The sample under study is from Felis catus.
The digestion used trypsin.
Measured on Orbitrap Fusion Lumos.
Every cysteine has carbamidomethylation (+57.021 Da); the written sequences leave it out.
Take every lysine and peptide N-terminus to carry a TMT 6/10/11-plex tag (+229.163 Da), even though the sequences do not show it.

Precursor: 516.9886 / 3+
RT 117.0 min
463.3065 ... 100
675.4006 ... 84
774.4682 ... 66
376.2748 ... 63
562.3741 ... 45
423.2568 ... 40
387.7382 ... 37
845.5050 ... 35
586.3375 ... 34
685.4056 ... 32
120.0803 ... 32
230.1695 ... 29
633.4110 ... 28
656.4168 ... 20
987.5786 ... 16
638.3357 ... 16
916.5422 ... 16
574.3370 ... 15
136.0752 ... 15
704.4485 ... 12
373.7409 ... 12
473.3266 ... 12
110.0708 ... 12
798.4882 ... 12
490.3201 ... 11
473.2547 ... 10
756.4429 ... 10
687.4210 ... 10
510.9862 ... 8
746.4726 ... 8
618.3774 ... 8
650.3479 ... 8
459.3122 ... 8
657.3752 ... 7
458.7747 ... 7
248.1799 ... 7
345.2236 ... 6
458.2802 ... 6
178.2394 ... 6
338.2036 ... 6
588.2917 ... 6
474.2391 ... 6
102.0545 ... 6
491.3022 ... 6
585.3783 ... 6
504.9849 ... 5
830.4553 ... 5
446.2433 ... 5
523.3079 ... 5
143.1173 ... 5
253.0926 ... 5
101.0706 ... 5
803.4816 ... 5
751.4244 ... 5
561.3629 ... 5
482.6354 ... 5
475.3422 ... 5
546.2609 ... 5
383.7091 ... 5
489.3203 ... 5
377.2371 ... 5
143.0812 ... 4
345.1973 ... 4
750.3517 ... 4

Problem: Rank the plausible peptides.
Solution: FLAGGVAAAVSK [0.99]

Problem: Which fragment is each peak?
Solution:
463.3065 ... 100 y2
675.4006 ... 84 b5
774.4682 ... 66 b6
376.2748 ... 63 y1
562.3741 ... 45 y3
423.2568 ... 40 n/a
387.7382 ... 37 n/a
845.5050 ... 35 b7
586.3375 ... 34 n/a
685.4056 ... 32 n/a
120.0803 ... 32 F immonium
230.1695 ... 29 cleaved tag
633.4110 ... 28 y4
656.4168 ... 20 n/a
987.5786 ... 16 b9
638.3357 ... 16 n/a
916.5422 ... 16 b8
574.3370 ... 15 n/a
136.0752 ... 15 n/a
704.4485 ... 12 y5
373.7409 ... 12 n/a
473.3266 ... 12 n/a
110.0708 ... 12 n/a
798.4882 ... 12 n/a
490.3201 ... 11 b2
473.2547 ... 10 n/a
756.4429 ... 10 n/a
687.4210 ... 10 y5-NH3
510.9862 ... 8 p-H2O^3
746.4726 ... 8 a6
618.3774 ... 8 b4
650.3479 ... 8 n/a
459.3122 ... 8 n/a
657.3752 ... 7 n/a
458.7747 ... 7 n/a
248.1799 ... 7 n/a
345.2236 ... 6 n/a
458.2802 ... 6 n/a
178.2394 ... 6 n/a
338.2036 ... 6 n/a
588.2917 ... 6 n/a
474.2391 ... 6 n/a
102.0545 ... 6 n/a
491.3022 ... 6 n/a
585.3783 ... 6 n/a
504.9849 ... 5 n/a
830.4553 ... 5 n/a
446.2433 ... 5 n/a
523.3079 ... 5 n/a
143.1173 ... 5 n/a
253.0926 ... 5 n/a
101.0706 ... 5 n/a
803.4816 ... 5 n/a
751.4244 ... 5 n/a
561.3629 ... 5 b3
482.6354 ... 5 n/a
475.3422 ... 5 n/a
546.2609 ... 5 n/a
383.7091 ... 5 n/a
489.3203 ... 5 n/a
377.2371 ... 5 b1
143.0812 ... 4 int. AA
345.1973 ... 4 n/a
750.3517 ... 4 n/a

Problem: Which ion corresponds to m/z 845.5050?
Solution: The peak at m/z 845.5050 belongs to b7, i.e. the first 7 residues (FLAGGVA), charge 1+.

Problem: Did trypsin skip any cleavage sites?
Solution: No missed sites.